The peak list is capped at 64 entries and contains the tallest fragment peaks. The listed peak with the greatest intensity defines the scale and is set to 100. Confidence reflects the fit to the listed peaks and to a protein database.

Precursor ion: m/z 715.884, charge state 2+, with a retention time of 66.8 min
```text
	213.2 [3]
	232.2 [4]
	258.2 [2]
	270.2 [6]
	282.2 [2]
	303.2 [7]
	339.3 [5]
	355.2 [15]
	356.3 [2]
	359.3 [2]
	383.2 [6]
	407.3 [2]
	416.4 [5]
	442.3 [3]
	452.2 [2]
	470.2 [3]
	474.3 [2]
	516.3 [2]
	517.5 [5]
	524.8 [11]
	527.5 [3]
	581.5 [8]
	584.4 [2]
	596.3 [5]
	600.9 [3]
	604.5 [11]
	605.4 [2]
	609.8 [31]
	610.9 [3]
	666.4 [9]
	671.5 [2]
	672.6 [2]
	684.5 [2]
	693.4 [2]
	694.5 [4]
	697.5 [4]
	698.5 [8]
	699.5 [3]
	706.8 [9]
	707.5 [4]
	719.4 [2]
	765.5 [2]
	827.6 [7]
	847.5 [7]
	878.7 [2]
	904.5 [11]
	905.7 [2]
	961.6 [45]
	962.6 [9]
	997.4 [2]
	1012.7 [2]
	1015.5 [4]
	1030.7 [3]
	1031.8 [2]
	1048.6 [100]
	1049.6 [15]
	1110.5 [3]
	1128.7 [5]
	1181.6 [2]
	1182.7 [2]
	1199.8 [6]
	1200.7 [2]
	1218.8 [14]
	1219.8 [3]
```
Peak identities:
mz,ion
213.2,b2
232.2,y2
270.2,b3
303.2,y3
355.2,a4
416.4,y4
442.3,a5
517.5,y5
524.8,y11++
527.5,b6
581.5,y12++
584.4,b7
604.5,y6
605.4,y6 isotope
609.8,y13++
666.4,y14++
684.5,a8
694.5,b8-H2O
706.8,precursor-H2O++
827.6,b9
847.5,y8
904.5,y9
905.7,y9 isotope
961.6,y10
962.6,y10 isotope
1015.5,b11
1030.7,y11-H2O
1048.6,y11
1049.6,y11 isotope
1128.7,b12
1199.8,b13
1218.8,y13
1219.8,y13 isotope
Proposed peptides:
- VLGISGGQDSTLAGR (firm)
PTMs: none | Molecular formula: C59H103N19O22 | Calculated monoisotopic mass: 1429.7525 Da | Matched intensity: 81% | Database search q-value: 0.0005 | Protein: NH(3)-dependent NAD(+) synthetase (nadE, P08164) | Location: 43-57 | Observed mass: 1429.753 Da | Specificity: one end was not made by the enzyme

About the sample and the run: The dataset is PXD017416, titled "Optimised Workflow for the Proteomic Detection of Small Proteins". The sample material stems from Bacillus subtilis subsp. subtilis str. 168. It compares small protein enrichment on small-pore solid phase material, alternative proteases to trypsin (Lys-C, Arg-C, chymotrypsin) and a proteogenomic search database, and applies the protocol to cells grown under 14 conditions. Conditions of this sample: strain: 168 trp+; material: cells; extract: trypsin digest; method: LTQ Orbitrap Elite, CID. The enzyme used for digestion was trypsin. The experiment used CID for fragmentation. Low-resolution MS/MS; allow 0.5 m/z on fragment masses.